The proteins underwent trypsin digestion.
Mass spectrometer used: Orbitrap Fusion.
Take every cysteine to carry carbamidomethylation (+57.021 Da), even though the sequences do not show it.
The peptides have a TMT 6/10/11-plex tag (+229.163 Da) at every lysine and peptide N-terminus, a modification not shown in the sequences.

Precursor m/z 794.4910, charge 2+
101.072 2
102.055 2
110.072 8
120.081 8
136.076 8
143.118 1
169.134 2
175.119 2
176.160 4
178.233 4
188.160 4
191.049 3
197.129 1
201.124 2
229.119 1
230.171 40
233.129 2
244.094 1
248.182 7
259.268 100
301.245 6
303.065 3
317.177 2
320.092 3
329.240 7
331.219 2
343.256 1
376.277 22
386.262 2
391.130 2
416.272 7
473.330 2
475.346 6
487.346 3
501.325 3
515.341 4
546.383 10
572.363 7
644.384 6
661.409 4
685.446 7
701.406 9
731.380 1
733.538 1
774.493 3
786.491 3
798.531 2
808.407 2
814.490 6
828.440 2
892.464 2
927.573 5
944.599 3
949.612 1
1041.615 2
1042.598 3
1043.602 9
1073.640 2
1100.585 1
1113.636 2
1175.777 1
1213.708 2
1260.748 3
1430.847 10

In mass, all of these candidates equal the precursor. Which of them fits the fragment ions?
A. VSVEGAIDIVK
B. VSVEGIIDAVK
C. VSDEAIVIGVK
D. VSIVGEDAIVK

Answer: B
A count of matched b and y ions gives 10 for A, 16 for B, 6 for C and 8 for D.

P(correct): 0.99
Identified fragments: 376.277 y1+; 475.346 y2+; 546.383 y3+; 661.409 y4+; 774.493 y5+; 944.599 y7+; 1073.640 y8+; 329.240 b1+; 416.272 b2+; 515.341 b3+; 644.384 b4+; 701.406 b5+; 814.490 b6+; 927.573 b7+; 1042.598 b8+; 1113.636 b9+; 301.245 a1+; 487.346 a3+; 786.491 a6+; 102.055 immonium E; 230.171 intact tag